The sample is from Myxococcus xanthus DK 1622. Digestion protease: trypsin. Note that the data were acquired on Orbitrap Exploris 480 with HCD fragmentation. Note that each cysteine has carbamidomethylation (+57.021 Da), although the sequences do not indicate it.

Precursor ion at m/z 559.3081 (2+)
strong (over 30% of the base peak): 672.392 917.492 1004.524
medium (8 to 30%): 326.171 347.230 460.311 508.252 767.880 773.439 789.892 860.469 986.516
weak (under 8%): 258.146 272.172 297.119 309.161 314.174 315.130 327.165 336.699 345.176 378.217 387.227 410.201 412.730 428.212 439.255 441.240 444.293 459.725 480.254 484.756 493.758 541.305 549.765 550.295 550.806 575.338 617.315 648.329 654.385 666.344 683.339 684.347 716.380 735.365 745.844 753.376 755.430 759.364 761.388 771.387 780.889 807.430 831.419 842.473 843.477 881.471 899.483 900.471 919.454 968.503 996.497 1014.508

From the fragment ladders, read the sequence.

Precursor (2+) at m/z 559.3081: neutral mass 1116.602 Da.

y series, read from the C-terminus, beginning at water plus a proton (19.018):
y? 347.230: +328.212 = an open gap
y? 460.311: +113.081 = L/I
y? 575.338: +115.027 = D
y? 672.392: +97.054 = P
y? 773.439: +101.047 = T
y? 860.469: +87.030 = S
y? 917.492: +57.023 = G
y? 1004.524: +87.032 = S
From: last y ion; to: whole peptide (MH+); difference: 113.08 = L/I

From a start of one proton (1.007), the b ions read from the N-terminal end:
b? 258.146: +257.139 = possibly E + K, or R + T
b? 345.176: +87.030 = S
b? 771.387: +426.211 = an open gap
MH+ minus water minus the last b ion: 328.21 = an open gap

Partial sequence: LSGSTPDL<gap 328.212>. I and L are not distinguished.

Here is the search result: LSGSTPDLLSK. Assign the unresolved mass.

- LSK: calculated 328.211, observed 328.212
Calculated mass 1116.603 Da; observed 1116.602 Da.

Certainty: confident, 99%
Fragment ions:
* 258.15 = b3
* 326.17 = int(PDL)
* 327.17 = b4-H2O
* 336.70 = y6++
* 345.18 = b4
* 347.23 = y3
* 378.22 = y7-H2O++
* 387.23 = y7++
* 428.21 = b5-H2O
* 439.26 = int(PDLL)
* 460.31 = y4
* 493.76 = y10-H2O++
* 550.30 = p-H2O++
* 575.34 = y5
* 654.39 = y6-H2O
* 672.39 = y6
* 753.38 = b8-H2O
* 755.43 = y7-H2O
* 771.39 = b8
* 773.44 = y7
* 860.47 = y8
* 899.48 = y9-H2O
* 900.47 = y9-NH3
* 917.49 = y9
* 986.52 = y10-H2O
* 1004.52 = y10